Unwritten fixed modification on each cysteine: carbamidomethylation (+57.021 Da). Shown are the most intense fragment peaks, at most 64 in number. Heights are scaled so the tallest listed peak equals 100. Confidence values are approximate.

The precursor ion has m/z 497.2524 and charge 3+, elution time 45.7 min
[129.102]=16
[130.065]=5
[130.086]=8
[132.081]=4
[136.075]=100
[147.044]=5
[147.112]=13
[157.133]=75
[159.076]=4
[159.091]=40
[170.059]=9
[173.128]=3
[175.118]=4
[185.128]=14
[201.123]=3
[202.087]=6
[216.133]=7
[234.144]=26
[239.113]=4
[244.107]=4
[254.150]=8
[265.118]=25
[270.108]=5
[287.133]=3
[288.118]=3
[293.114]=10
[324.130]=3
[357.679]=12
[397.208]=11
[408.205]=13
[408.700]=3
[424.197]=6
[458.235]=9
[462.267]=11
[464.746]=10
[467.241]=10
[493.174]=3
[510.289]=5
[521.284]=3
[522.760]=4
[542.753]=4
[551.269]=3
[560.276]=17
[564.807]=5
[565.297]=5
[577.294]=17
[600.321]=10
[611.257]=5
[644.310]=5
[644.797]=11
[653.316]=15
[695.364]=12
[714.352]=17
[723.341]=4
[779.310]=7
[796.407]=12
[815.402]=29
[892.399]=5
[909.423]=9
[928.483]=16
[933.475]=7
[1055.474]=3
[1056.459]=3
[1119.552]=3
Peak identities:
147.11 → y1
234.14 → y2
397.21 → y3
510.29 → y4
695.36 → y6
796.41 → y7
933.48 → y8
467.24 → y8^2
1119.55 → y10
560.28 → y10^2
653.32 → y11^2
185.13 → b2
129.10 → y1-H2O
130.09 → y1-NH3
216.13 → y2-H2O
458.24 → y8-H2O^2
522.76 → y9-H2O^2
551.27 → y10-H2O^2
644.31 → y11-H2O^2
644.80 → y11-NH3^2
157.13 → a2
159.08 → int TG
239.11 → int HT
244.11 → int WG
287.13 → int TGQ
324.13 → int GEH
136.08 → immonium Y
159.09 → immonium W
Interpretation: ALWGEHTGQLYSK (prob. 99%)
Elemental formula: C68H100N18O20
Calculated mass: 1488.7361 Da
Share of listed intensity explained: 60%
Bonds covered: 9 of 12
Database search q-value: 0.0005
Source protein: Apolipoprotein B-100 (APOB, P04114)
Residues: 1918-1930
Species: Homo sapiens
Measured neutral mass: 1488.735 Da
Specificity: one end was not made by the enzyme
Order not fixed by the main ion series: A1-L2, G4-E5, G8-Q9

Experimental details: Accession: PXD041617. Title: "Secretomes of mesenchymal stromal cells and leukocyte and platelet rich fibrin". The biological source of the sample is Homo sapiens. The sample: material: L-PRF conditioned medium; extract: conditioned medium, 3 kDa ultrafiltration. The protease used was trypsin. How were the spectra acquired? On LTQ Orbitrap Elite, using HCD.